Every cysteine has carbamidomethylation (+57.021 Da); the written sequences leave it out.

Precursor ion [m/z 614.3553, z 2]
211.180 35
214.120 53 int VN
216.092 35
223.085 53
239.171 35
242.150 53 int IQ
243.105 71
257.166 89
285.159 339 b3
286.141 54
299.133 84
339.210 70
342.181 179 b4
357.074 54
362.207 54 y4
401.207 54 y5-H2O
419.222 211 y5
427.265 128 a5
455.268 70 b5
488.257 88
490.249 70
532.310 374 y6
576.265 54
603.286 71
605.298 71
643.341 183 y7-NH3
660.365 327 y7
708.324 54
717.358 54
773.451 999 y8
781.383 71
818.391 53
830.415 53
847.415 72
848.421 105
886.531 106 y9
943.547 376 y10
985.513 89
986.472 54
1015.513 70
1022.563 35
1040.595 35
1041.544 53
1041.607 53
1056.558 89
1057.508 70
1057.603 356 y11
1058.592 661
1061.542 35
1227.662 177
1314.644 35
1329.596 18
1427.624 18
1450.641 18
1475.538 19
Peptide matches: {"AVNGIIQLGGGTK": 0.99}
Modifications: none
Formula: C53H94N16O17
Calculated monoisotopic mass: 1226.6983 Da
Mass error: -1.8 ppm
Intensity explained: 57%
Bonds covered: 8 of 12
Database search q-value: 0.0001
Source protein: VWFA domain-containing protein (A0A8K9UNS1)
Residues: 787-799
Protein's organism: Oncorhynchus mykiss
Observed mass: 1226.696 Da

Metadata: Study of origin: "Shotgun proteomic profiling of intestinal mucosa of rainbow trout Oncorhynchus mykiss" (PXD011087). Organism of origin: Oncorhynchus mykiss. Conditions of this sample: material: posterior intestinal mucosa; treatment: mock exposure (sterile tryptic soya broth); time: 3 days post exposure; extract: FASP tryptic digest. Proteins were proteolysed with trypsin. For these measurements the instrument was TripleTOF 5600.